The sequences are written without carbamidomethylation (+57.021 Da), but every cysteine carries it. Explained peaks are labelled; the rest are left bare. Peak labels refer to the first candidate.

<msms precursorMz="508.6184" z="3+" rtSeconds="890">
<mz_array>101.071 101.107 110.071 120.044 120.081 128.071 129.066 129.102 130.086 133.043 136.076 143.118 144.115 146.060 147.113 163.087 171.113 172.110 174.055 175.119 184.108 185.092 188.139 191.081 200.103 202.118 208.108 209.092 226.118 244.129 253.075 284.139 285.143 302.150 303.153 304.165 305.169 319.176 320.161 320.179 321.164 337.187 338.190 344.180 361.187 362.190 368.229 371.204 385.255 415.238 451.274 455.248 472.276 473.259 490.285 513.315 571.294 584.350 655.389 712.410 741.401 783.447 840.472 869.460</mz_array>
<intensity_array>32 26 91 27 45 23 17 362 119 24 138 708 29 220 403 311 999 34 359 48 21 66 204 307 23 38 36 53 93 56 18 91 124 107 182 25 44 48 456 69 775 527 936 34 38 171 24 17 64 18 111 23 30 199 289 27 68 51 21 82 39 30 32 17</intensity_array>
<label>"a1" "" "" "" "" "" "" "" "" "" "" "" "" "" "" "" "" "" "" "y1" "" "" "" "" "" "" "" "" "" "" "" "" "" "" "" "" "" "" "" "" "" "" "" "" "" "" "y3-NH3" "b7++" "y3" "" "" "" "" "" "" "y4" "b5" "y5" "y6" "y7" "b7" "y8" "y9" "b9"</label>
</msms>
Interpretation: QRTANLGAGAAQPLR
Certainty: 90%
Molecular formula: C63H110N24O20 | Calculated mass: 1522.8328 Da | Intensity explained: 6% | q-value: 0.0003 | Source protein: Apolipoprotein E (Apoe, P08226) | Protein positions: 200-214 | Protein's organism: Mus musculus | Neutral mass: 1522.833 Da

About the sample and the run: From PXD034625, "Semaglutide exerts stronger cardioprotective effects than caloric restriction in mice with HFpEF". The origin of the sample is Mus musculus. Sample details: material: blood plasma. Proteins were subjected to digestion with trypsin. These are HCD spectra.